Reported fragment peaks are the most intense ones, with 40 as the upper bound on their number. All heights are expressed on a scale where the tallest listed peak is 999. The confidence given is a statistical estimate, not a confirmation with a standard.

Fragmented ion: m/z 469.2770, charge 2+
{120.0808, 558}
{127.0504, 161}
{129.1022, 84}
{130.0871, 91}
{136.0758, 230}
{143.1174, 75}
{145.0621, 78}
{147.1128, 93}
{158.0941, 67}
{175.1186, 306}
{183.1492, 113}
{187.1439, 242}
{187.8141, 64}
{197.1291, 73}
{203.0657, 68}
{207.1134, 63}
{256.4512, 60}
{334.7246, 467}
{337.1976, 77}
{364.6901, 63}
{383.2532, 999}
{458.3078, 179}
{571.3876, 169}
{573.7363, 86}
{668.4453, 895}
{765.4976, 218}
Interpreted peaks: 175.12 y1+ +R; 458.31 y4+ +VIA; 571.39 y5+ +L; 668.45 y6+ +P; 334.72 y6++; 765.50 y7+ +P; 383.25 y7++; 158.09 y1-NH3+; 145.06 a2+
What it could be:
1) GDPPLVIAR (very strong, 99%)
Mods: none
Precursor mass error: +0.2 ppm
Cleavages seen: 5 of 8
From protein: glycerophosphodiester phosphodiesterase (OLEA9_A085544, A0A8S0PVG8)
Residues: 40-48
Organism: Olea europaea
Neutral mass: 936.539 Da
Stretches of unproven order: G1-D2, V6-A8

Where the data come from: The biological source of the sample is Olea europaea subsp. europaea. Conditions of this sample: strain: cultivar Galega vulgar, embryogenic line; material: conditioned culture medium (secretome). enzyme=trypsin. What were the spectra measured on? Orbitrap Exploris 240.